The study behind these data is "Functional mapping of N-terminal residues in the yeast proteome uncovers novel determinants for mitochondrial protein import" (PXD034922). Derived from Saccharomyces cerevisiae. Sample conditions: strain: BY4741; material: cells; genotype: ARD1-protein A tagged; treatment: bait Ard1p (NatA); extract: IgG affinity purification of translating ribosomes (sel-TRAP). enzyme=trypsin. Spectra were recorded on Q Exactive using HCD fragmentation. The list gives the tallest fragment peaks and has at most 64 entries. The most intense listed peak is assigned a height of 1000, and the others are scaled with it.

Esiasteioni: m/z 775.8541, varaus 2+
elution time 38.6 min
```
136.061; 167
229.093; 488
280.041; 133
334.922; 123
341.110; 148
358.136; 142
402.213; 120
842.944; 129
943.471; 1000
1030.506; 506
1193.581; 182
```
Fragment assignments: y8 = 943.471 | y9 = 1030.506 | y10 = 1193.581 | b2 = 229.093 | b3 = 358.136 | b3-NH3 = 341.110
Likeliest peptide: NNEYSPGINSNWR
Posterior probability: 0.90
PTMs: none
Formula: C66H95N21O23
Monoisotopic mass: 1549.6910 Da
Precursor mass error: +1.7 ppm
Matched intensity: 79%
Bonds covered: 4 of 12
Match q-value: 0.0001
Protein: Protein SSD1 (SSD1, P24276)
Position in protein: 263-275
Protein's organism: Saccharomyces cerevisiae
Observed mass: 1549.694 Da
Residues the ladder does not order: P6-R13